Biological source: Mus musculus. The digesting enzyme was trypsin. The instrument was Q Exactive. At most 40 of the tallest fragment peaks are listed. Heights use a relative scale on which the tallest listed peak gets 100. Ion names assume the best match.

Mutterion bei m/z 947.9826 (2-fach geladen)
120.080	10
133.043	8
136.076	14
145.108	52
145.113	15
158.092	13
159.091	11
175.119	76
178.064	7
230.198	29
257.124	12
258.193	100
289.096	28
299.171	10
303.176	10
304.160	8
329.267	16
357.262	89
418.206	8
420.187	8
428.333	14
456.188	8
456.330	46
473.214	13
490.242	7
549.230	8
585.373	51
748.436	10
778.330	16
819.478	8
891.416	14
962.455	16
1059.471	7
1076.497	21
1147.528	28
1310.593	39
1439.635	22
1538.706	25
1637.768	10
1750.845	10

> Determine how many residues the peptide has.
The peptide is 14 residues long.

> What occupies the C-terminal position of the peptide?
It is arginine (R).

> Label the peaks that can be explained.
  175.119 y1
  304.160 y2
  490.242 y3
  778.330 y5
  891.416 y6
  962.455 y7
  1076.497 y8
  1147.528 y9
  1310.593 y10
  1439.635 y11
  1538.706 y12
  1637.768 y13
  258.193 b1
  357.262 b2
  456.330 b3
  585.373 b4
  748.436 b5
  819.478 b6
  158.092 y1-NH3
  473.214 y3-NH3
  1059.471 y8-NH3
  230.198 a1
  329.267 a2
  428.333 a3
  257.124 int. ANA
  289.096 int. C(+57.02)Q
  299.171 int. NAI
  420.187 int. YANA
  133.043 immonium C(cam)
  136.076 immonium Y
  159.091 immonium W
  145.108 intact tag

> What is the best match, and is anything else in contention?
1. (+144.10)-LVVEYANAIC(+57.02)QWER	0.99

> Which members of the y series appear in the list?
y1, y2, y3, y5, y6, y7, y8, y9, y10, y11, y12 and y13.

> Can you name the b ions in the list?
b1, b2, b3, b4, b5 and b6.

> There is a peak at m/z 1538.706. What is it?
The ion y12 accounts for m/z 1538.706: the last 12 residues (VEYANAICQWER), charge 1+.

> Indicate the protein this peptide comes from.
Monoacylglycerol lipase ABHD2 (Abhd2, Q9QXM0), residues 396 to 409.